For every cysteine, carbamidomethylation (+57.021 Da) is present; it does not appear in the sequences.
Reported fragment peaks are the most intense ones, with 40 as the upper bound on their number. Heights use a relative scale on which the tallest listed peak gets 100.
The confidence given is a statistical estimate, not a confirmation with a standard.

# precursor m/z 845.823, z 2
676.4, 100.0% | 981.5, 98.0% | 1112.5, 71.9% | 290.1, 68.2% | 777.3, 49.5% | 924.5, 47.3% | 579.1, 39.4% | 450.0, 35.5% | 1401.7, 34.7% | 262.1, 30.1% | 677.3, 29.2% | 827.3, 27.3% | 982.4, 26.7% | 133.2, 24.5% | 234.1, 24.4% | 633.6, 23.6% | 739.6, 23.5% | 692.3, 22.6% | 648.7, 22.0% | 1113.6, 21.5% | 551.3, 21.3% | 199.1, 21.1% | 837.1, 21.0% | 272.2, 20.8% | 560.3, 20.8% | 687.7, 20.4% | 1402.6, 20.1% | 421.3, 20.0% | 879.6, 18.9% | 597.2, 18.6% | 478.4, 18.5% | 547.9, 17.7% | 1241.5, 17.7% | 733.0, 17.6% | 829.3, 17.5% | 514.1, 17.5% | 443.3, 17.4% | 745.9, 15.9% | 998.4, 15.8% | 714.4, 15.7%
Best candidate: CECEMGFTPTEDSK, probability 0.99
Formula: C67H103N17O28S3 | Calculated monoisotopic mass: 1689.6321 Da | Precursor neutral mass: 1689.631 Da | Stretches of unproven order: C1-E2, P9-T10, E11-D12, S13-K14
Peak annotations:
676.4, 100.0% y6 | 981.5, 98.0% y9 | 1112.5, 71.9% y10 | 290.1, 68.2% b2 | 777.3, 49.5% y7 | 924.5, 47.3% y8 | 579.1, 39.4% b4 or y5 | 450.0, 35.5% b3 | 1401.7, 34.7% y12 | 262.1, 30.1% a2 | 677.3, 29.2% y6 M+1 | 827.3, 27.3% ? | 982.4, 26.7% y9 M+1 | 133.2, 24.5% a1 | 234.1, 24.4% y2 | 633.6, 23.6% ? | 739.6, 23.5% ? | 692.3, 22.6% b5-H2O | 648.7, 22.0% ? | 1113.6, 21.5% y10 M+1 | 551.3, 21.3% a4 | 199.1, 21.1% ? | 837.1, 21.0% prec-H2O(2+) | 272.2, 20.8% b2-H2O | 560.3, 20.8% ? | 687.7, 20.4% ? | 1402.6, 20.1% y12 M+1 | 421.3, 20.0% ? | 879.6, 18.9% ? | 597.2, 18.6% ? | 478.4, 18.5% y4 | 547.9, 17.7% y10-H2O(2+) | 1241.5, 17.7% y11 | 733.0, 17.6% ? | 829.3, 17.5% ? | 514.1, 17.5% ? | 443.3, 17.4% ? | 745.9, 15.9% ? | 998.4, 15.8% ? | 714.4, 15.7% ?

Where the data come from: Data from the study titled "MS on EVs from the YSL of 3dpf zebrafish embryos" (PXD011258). The sample analysed here came from Danio rerio. Sample conditions: material: extracellular vesicles. Digestion: trypsin. Recorded with HCD fragmentation (instrument: LTQ Orbitrap). Fragment tolerance: 0.5 m/z.